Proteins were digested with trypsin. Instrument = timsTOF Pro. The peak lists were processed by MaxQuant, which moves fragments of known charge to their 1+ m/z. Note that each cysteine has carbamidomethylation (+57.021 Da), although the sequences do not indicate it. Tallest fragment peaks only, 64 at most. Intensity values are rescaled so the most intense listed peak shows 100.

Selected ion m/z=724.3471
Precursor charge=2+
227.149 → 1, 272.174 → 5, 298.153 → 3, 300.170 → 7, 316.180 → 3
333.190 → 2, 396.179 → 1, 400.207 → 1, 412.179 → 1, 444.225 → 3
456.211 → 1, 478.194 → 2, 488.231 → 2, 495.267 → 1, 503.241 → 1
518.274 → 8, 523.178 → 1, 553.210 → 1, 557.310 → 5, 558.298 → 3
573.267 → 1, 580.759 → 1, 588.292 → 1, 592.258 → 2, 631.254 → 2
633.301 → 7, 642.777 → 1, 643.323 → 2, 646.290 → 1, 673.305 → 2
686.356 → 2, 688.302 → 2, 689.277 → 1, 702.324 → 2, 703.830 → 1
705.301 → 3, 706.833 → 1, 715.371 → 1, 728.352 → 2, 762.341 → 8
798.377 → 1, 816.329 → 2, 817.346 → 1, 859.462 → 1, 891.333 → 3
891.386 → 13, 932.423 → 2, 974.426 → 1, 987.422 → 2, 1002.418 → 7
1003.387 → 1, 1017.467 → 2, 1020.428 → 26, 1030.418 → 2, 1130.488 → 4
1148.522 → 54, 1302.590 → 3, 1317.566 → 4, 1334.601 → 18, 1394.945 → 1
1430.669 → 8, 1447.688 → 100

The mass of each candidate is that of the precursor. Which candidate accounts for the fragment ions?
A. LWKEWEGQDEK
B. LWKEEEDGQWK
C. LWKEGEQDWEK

Answer B: LWKEEEDGQWK.

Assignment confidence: 0.99
Interpreted peaks: y2 (333.190) | y4 (518.274) | y5 (633.301) | y6 (762.341) | y7 (891.386) | y8 (1020.428) | y9 (1148.522) | y10 (1334.601) | b2 (300.170) | b4 (557.310) | b5 (686.356) | y3-NH3 (444.225) | y8-H2O (1002.418) | y10-NH3 (1317.566) | b6-NH3 (798.377) | b10-NH3^2 (642.777) | a2 (272.174) | parent (1447.688) | int WKEE (573.267)